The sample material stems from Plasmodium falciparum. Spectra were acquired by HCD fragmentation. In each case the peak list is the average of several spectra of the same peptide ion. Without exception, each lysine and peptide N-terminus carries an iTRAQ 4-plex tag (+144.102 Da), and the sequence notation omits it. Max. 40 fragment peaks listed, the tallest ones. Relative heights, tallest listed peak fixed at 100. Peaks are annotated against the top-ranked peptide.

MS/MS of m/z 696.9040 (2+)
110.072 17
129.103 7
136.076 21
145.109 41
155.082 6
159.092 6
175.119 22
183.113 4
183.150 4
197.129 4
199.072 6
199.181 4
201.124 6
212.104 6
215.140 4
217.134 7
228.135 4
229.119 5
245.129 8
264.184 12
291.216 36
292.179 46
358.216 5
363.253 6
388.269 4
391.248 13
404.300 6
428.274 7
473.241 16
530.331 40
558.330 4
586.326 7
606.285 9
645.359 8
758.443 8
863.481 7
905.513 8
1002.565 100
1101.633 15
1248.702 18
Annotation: 175.12 -> y1, 530.33 -> y4, 645.36 -> y5, 758.44 -> y6, 905.51 -> y7, 1002.57 -> y8, 1101.63 -> y9, 292.18 -> b1, 391.25 -> b2, 863.48 -> b6, 264.18 -> a1, 363.25 -> a2, 197.13 -> internal VP, 201.12 -> internal LD-CO, 217.13 -> internal PF-CO, 229.12 -> internal LD, 245.13 -> internal PF, 358.22 -> internal PFL, 473.24 -> internal PFLD, 586.33 -> internal PFLDI, 145.11 -> cleaved tag
Candidates: {"FVPFLDIIER": "secure, 99%"}
Mods: only the fixed ones; Formula: C65[13C]3H105N14[15N]O16; Theoretical neutral mass: 1391.7935 Da; Matched intensity: 69%; Cleavages seen: 7 of 9; Source protein: Protein DOP1 homolog PFC0245c (PFC0245c, O97239); Protein's organism: Plasmodium falciparum; Residues whose order the peaks leave open: I7-E9